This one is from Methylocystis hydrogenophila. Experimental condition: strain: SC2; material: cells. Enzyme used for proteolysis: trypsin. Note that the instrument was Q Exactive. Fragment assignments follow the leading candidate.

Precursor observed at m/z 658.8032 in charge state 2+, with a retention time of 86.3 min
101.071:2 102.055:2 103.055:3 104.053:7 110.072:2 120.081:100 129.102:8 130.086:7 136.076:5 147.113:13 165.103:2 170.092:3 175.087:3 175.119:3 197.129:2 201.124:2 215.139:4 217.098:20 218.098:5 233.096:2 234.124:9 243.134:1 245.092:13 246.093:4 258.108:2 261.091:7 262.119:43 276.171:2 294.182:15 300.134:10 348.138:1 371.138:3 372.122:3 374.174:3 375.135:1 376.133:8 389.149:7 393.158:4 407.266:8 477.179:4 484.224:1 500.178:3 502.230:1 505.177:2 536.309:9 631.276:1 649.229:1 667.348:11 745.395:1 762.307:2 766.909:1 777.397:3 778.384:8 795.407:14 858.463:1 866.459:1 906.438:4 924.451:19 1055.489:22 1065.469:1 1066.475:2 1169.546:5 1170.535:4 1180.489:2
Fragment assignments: 147.113 = y1, 294.182 = y2, 407.266 = y3, 536.309 = y4, 667.348 = y5, 795.407 = y6, 924.451 = y7, 1055.489 = y8, 262.119 = b2, 393.158 = b3, 129.102 = y1-H2O, 130.086 = y1-NH3, 276.171 = y2-H2O, 777.397 = y6-H2O, 778.384 = y6-NH3, 906.438 = y7-H2O, 245.092 = b2-NH3, 376.133 = b3-NH3, 505.177 = b4-NH3, 234.124 = a2, 215.139 = int(EL-CO), 218.098 = int(NM-CO), 233.096 = int(ME-CO), 243.134 = int(EL), 246.093 = int(NM), 258.108 = int(EQ), 261.091 = int(ME), 371.138 = int(MEQ-H2O), 374.174 = int(MEL), 375.135 = int(NME), 389.149 = int(MEQ), 502.230 = int(QMEL), 101.071 = Q immonium, 102.055 = E immonium, 104.053 = M immonium, 120.081 = F immonium
Candidate peptides:
1. FNMEQMELFK [almost certain, 99%]
Modified residues: none
Elemental formula: C59H89N13O17S2
Mass error: -1.7 ppm
Matched intensity: 80%
Protein match: Membrane protein insertase YidC (yidC, A0ABX6EF81)
Neutral mass: 1315.592 Da
Residues whose order the peaks leave open: F1-N2